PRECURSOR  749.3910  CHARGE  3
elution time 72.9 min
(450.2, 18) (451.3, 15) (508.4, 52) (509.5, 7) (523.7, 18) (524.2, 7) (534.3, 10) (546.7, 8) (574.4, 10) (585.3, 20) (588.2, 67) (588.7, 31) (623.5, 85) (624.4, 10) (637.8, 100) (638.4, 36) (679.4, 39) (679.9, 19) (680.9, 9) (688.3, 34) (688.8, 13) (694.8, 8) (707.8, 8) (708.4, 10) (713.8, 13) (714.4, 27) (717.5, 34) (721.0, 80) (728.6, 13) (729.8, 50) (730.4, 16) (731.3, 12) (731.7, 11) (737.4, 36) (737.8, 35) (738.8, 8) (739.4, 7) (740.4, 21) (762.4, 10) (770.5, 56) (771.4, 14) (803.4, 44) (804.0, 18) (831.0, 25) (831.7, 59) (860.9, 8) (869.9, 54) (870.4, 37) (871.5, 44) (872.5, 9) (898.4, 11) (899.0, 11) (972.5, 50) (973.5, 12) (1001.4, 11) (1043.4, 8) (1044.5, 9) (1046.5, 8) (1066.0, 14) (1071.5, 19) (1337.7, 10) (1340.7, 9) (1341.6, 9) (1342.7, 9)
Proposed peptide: (tmtpro)-NDIDHFEVTTFDGK(tmtpro), probability 99%
Modified residues: a TMTpro tag on the N-terminus and a TMTpro tag on K14
Chemical formula: C88[13C]14H154N20[15N]4O32
Calculated monoisotopic mass: 2245.1512 Da
Share of listed intensity explained: 52%
Bonds covered: 11 of 13
Source protein: Putative membrane protein (KY5_3110c, A0A291Q989)
Species: Streptomyces formicae
Order taken from the database: N1-D2, I3-D4
Identified fragments:
ion	m/z
b8++	637.8
y3	623.5
b7++	588.2
y4	770.5
b12++	869.9
y2	508.4
y6	972.5
b11-H2O++	803.4
y5	871.5
b9-H2O++	679.4
b9++	688.3
y7	1071.5
b6++	523.7
b5++	450.2
b10-NH3++ or b10-H2O++	730.4
y1	451.3
y4 isotope	771.4
y6 isotope	973.5
b13++	898.4
b4	762.4
b2	534.3
y3 isotope	624.4
y5 isotope	872.5
b6	1046.5
b12-H2O++	860.9
y2 isotope	509.5

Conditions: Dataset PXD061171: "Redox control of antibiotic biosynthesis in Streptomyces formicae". Sample: Streptomyces formicae. The sample: material: whole-cell biomass; medium: SFM agar; time: 5 days growth. Proteolysis was carried out with trypsin. The instrument in this experiment was Orbitrap Eclipse; ions were fragmented by CID. Low-resolution MS/MS; allow 0.5 m/z on fragment masses.